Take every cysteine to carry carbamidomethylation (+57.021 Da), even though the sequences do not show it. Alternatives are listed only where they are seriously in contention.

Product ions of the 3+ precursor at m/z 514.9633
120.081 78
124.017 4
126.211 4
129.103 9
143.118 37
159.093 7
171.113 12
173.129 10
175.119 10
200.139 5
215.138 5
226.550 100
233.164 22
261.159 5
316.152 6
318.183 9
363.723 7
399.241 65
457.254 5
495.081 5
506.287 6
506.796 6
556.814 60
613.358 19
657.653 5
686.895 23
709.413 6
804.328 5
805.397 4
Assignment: GLFITVDAPQLGRR
Probability: 0.99
Competing matches: none
Modifications: none
Molecular formula: C69H115N21O19
Theoretical neutral mass: 1541.8678 Da
Precursor mass error: +0.2 ppm
Matched intensity: 69%
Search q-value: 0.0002
Measured neutral mass: 1541.868 Da
Peak annotations:
  120.081 Imm-F
  143.118 a2
  171.113 b2
  175.119 y1
  215.138 internal-IT
  233.164 internal-LF-CO
  261.159 internal-LF
  316.152 internal-TVD
  318.183 b3
  363.723 y6^2
  399.241 y7^2
  506.287 y9^2
  556.814 y10^2
  613.358 y11^2
  686.895 y12^2
  709.413 y6-NH3

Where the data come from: Sample source (organism): Fomitopsis pinicola. enzyme=trypsin. Mass spectrometer used: Orbitrap Exploris 480.